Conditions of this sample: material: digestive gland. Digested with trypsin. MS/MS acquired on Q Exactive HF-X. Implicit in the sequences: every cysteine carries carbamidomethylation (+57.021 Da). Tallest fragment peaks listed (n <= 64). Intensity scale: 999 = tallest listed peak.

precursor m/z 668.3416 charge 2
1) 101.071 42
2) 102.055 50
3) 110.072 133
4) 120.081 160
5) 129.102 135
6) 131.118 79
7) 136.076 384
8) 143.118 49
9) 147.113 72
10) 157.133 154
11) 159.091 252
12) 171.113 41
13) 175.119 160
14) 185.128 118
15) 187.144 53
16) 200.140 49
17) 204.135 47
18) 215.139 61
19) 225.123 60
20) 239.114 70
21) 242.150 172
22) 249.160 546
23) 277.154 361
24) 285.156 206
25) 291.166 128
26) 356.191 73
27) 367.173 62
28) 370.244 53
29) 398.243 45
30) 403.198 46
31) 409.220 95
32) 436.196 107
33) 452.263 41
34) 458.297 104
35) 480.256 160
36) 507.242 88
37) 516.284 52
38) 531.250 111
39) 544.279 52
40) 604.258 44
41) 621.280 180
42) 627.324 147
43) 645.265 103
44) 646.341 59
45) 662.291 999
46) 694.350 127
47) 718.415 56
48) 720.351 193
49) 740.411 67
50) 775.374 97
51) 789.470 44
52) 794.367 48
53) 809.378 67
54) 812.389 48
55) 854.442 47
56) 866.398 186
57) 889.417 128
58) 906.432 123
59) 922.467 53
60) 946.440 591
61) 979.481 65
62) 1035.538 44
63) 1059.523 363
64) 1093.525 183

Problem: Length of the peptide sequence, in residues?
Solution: Its length is 11 residues.

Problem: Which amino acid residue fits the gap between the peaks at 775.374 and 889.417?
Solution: The step is 114.043; asparagine (N) has residue mass 114.043 and matches it.

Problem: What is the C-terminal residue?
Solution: Arginine (R)

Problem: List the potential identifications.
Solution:
  LYIGNIPETCR - secure

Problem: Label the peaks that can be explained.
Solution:
- 662.291: y5
- 946.440: y8
- 249.160: a2
- 136.076: immonium Y
- 1059.523: y9
- 277.154: b2
- 285.156: int(IGN)
- 175.119: y1
- 889.417: y7
- 436.196: y3
- 645.265: y5-NH3
- 775.374: y6
- 544.279: b5-NH3
- 102.055: immonium E
- 143.118: int(IG-CO)
- 171.113: int(IG)

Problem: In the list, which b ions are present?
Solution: b2.

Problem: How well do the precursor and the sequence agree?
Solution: Calculation gives m/z 668.3399, hence an error of +2.5 ppm.

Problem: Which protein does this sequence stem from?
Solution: Uncharacterized protein (DPMN_101644, A0A9D4LI39, Dreissena polymorpha), residues 26 to 36.

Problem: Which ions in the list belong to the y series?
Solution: y1, y3, y5, y6, y7, y8 and y9.